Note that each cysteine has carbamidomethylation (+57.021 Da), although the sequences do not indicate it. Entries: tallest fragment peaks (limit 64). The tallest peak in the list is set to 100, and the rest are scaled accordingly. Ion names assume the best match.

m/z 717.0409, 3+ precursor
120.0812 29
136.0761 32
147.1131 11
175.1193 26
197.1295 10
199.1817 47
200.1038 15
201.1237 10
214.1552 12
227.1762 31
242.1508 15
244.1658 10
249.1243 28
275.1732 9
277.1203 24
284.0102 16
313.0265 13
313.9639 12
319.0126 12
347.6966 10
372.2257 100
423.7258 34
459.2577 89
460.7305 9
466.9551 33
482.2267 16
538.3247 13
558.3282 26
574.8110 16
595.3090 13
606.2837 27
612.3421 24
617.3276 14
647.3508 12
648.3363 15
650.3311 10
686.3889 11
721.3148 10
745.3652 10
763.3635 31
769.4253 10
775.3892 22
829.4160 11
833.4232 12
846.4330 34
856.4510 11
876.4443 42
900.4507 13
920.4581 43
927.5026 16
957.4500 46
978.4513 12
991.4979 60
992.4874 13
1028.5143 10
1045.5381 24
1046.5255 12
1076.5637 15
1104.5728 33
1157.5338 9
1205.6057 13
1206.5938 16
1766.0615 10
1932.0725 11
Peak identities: 372.2257 (y4), 459.2577 (y5), 991.4979 (y10), 920.4581 (y9), 846.4330 (b7), 1104.5728 (y11), 136.0761 (Imm-Y), 558.3282 (y6), 1045.5381 (b9), 612.3421 (b5), 482.2267 (b4-17), 242.1508 (b2), 200.1038 (int(AQ)), 595.3090 (b5-17), 900.4507 (b8-17), 833.4232 (y8), 214.1552 (a2), 686.3889 (y7), 147.1131 (y1), 829.4160 (b7-17), 856.4510 (y9-64), 769.4253 (y8-64), 1028.5143 (b9-17), 201.1237 (y2-17), 460.7305 (y9^2), 275.1732 (y3)
Top hit: QIEQLYAAQLASM(+15.99)QVSPGAK
Certainty: 0.99
Chemical formula: C93H153N25O31S
Monoisotopic mass: 2148.0885 Da
Explained intensity: 47%
Protein: Transcription factor SOX-6 (SOX6, P35712)
Position in protein: 365-384
Protein's organism: Homo sapiens
Observed mass: 2148.101 Da
Order taken from the database: Q1-I2, E3-L5, Y6-A7, A8-Q9, G18-A19

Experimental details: Species: Homo sapiens. Enzymatic digestion was performed using trypsin. Fragmentation mode: HCD.